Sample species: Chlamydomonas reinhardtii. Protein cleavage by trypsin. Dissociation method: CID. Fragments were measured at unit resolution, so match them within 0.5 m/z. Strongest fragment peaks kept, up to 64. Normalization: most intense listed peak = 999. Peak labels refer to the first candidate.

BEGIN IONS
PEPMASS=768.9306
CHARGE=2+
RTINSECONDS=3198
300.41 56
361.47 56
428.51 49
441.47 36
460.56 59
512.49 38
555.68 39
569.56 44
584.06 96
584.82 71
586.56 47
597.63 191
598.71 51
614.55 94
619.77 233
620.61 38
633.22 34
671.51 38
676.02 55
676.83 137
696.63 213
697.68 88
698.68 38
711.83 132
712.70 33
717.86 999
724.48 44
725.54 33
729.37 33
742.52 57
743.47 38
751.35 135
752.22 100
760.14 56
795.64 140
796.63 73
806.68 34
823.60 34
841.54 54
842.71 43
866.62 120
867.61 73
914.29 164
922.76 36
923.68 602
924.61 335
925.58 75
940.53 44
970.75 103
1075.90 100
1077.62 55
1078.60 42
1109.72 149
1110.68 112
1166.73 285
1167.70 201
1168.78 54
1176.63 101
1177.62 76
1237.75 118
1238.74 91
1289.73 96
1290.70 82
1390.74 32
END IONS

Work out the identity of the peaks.
y9 (923.68); y9 M+1 (924.61); y11 (1166.73); y12++ (619.77); y6 (696.63); y11 M+1 (1167.70); y5 (597.63); y10 (1109.72); y7 (795.64); y14++ (711.83); y8 (866.62); y12 (1237.75); y10 M+1 (1110.68); b12 (1176.63); b13 (1289.73); y11++ (584.06); b6 (614.55); y12 M+1 (1238.74); y6 M+1 (697.68); b13 M+1 (1290.70); b12 M+1 (1177.62); y8 M+1 (867.61); y7 M+1 (796.63); b8 (742.52); precursor-H2O++ (760.14); b11 (1077.62); y13++ (676.02); b9 (841.54); y5 M+1 (598.71); b8-H2O (724.48); b10 (940.53); b11 M+1 (1078.60); b7 (671.51); b9-H2O (823.60); b14 (1390.74)

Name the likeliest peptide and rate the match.
DALAGWGAVVHVITK, probability 0.99

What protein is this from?
Proteasome subunit beta type-3 (CHLRE_06g267500v5, A0A2K3DN31), residues 143 to 157.